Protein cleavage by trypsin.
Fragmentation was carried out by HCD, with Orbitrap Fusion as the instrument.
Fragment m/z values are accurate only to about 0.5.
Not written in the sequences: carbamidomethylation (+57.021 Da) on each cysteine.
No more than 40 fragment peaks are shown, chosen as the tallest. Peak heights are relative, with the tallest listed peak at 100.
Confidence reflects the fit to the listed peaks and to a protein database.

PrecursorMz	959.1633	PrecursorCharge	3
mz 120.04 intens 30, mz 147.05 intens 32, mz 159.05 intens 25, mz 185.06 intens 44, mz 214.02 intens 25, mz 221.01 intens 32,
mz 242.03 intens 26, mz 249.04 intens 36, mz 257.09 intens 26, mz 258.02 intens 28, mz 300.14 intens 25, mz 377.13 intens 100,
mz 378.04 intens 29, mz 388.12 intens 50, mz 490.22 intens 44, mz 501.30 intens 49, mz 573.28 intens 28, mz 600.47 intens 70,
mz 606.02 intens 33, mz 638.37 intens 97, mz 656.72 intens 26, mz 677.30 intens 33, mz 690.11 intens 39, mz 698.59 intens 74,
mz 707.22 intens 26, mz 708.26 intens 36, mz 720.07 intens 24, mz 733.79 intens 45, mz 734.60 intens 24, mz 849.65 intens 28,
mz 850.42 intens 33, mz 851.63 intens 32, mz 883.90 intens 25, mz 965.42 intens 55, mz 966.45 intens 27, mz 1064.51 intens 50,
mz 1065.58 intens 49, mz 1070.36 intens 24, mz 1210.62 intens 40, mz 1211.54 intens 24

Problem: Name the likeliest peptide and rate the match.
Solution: IAEVDREGAEELTAVDIVDWYLLQK [99%]

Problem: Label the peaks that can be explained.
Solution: 147.05 y1 +K, 388.12 y3 +LQ, 501.30 y4 +L, 850.42 y6 +WY, 965.42 y7 +D, 1064.51 y8 +V, 185.06 b2 +IA, 1070.36 b10, 600.47 b11^2 +E, 656.72 b12^2 +L, 707.22 b13^2 +T, 257.09 y2-H2O, 258.02 y2-NH3, 733.79 b14-H2O^2, 159.05 imm W, 966.45 y7 M+1